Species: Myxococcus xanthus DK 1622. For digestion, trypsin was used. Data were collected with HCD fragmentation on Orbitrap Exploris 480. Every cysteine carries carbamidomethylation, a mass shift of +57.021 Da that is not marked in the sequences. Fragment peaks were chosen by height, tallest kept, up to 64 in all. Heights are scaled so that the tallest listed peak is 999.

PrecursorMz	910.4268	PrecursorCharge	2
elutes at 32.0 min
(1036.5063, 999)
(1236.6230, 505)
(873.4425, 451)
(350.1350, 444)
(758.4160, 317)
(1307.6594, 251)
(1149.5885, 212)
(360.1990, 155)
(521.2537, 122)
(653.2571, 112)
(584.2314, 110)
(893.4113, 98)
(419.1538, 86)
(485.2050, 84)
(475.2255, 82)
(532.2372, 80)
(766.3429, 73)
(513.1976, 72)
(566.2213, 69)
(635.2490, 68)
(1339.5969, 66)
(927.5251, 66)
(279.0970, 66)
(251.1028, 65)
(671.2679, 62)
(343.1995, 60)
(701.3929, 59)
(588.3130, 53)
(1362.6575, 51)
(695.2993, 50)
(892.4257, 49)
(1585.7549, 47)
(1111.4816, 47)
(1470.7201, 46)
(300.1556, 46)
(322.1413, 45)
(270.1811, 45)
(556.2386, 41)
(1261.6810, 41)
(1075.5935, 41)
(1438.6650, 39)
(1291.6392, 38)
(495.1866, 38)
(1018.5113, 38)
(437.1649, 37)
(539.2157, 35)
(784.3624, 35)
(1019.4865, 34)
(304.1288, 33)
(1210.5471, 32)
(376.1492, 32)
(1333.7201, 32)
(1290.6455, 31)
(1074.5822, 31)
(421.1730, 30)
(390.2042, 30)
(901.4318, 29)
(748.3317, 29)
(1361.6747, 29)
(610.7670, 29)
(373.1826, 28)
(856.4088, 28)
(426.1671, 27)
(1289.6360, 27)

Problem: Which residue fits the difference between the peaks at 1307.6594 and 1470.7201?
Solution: With a residue mass of 163.0633, tyrosine (Y) matches the gap of 163.0607.

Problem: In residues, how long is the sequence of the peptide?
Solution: 16 residues long.

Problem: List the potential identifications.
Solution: SFDYASIYN(deam)GLLDANR
Match probability: 0.98

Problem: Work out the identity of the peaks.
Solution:
ion	m/z
int DY-28	251.1028
int DY	279.0970
int LDA	300.1556
a3	322.1413
b3	350.1350
y3	360.1990
int FDY	426.1671
int DYAS	437.1649
y4	475.2255
a4	485.2050
b4-18	495.1866
b4	513.1976
a5	556.2386
b5-18	566.2213
b5	584.2314
y5	588.3130
b6-18	653.2571
b6	671.2679
y6	701.3929
y7	758.4160
b7-18	766.3429
y8-17	856.4088
y8	873.4425
precursor-18^2	901.4318
y9-17	1019.4865
y9	1036.5063
y10	1149.5885
y11	1236.6230
y12	1307.6594
y13	1470.7201
y14	1585.7549

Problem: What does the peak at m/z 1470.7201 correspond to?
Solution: The peak at m/z 1470.7201 belongs to y13, i.e. the last 13 residues (YASIYNGLLDANR), charge 1+.